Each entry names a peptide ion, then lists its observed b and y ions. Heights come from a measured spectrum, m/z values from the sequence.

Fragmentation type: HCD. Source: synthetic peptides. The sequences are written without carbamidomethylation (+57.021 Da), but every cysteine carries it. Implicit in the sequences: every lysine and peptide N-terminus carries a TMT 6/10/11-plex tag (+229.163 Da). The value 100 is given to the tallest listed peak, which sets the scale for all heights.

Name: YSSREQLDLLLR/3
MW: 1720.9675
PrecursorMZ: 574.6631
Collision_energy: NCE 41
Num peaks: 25
175.119 46 y1
288.203 6 y2
362.203 5 b4++
393.234 7 b1
401.287 7 y3
426.724 3 b5++
480.266 8 b2
490.754 5 b6++
514.371 37 y4
547.296 3 b7++
567.298 7 b3
604.809 100 b8++
621.862 2 y10++
629.398 17 y5
661.351 24 b9++
665.378 5 y11++
717.893 10 b10++
742.482 10 y6
774.435 6 b11++
852.441 2 b5
870.541 6 y7
980.500 2 b6
999.583 7 y8
1208.611 5 b8
1321.695 2 b9

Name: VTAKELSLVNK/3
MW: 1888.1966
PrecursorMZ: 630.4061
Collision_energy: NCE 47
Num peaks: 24
329.239 100 b1
376.276 66 y1
429.794 16 b4++
430.286 58 b2
490.319 74 y2
494.316 56 b5++
501.323 29 b3
550.858 28 b6++
589.387 34 y3
594.374 42 b7++
650.916 8 b8++
694.948 2 y8++
700.450 9 b9++
702.471 20 y4
730.466 6 y9++
757.471 3 b10++
780.990 4 y10++
789.503 21 y5
858.581 6 b4
902.587 10 y6
987.624 10 b5
1031.630 14 y7
1100.708 4 b6
1187.740 5 b7

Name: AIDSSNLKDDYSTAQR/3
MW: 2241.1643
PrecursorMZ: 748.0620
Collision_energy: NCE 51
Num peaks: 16
175.119 83 y1
301.207 100 b1
303.178 11 y2
374.215 13 y3
414.291 29 b2
475.262 7 y4
529.318 78 b3
562.294 7 y5
616.350 20 b4
703.382 14 b5
725.358 32 y6
759.414 4 b10++
817.425 21 b6
840.385 10 y7
930.509 4 b7
955.412 2 y8

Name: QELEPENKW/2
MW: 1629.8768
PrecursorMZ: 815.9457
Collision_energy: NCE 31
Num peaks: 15
358.229 22 b1
487.271 36 b2
562.355 10 y2
600.355 24 b3
676.398 18 y3
713.901 28 b8++
729.398 80 b4
805.441 4 y4
826.451 2 b5
902.493 100 y5
955.493 12 b6
1031.536 21 y6
1069.536 9 b7
1144.620 20 y7
1273.663 22 y8

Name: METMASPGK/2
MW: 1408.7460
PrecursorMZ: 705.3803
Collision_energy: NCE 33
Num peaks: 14
361.211 34 b1
376.276 25 y1
433.297 7 y2
490.253 47 b2
530.350 100 y3
591.301 34 b3
617.382 58 y4
688.419 37 y5
722.341 50 b4
793.379 47 b5
819.460 19 y6
880.411 61 b6
920.507 29 y7
1049.550 21 y8

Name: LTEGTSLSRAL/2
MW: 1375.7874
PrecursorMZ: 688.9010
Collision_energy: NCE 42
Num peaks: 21
132.102 17 y1
203.139 19 y2
343.254 100 b1
359.240 11 y3
444.302 31 b2
446.272 12 y4
559.356 7 y5
573.345 33 b3
587.835 25 b9++
623.354 9 b10++
630.366 23 b4
646.388 8 y6
731.414 29 b5
747.436 6 y7
804.457 41 y8
818.446 51 b6
931.530 11 b7
933.500 11 y9
1018.562 12 b8
1034.548 38 y10
1174.663 2 b9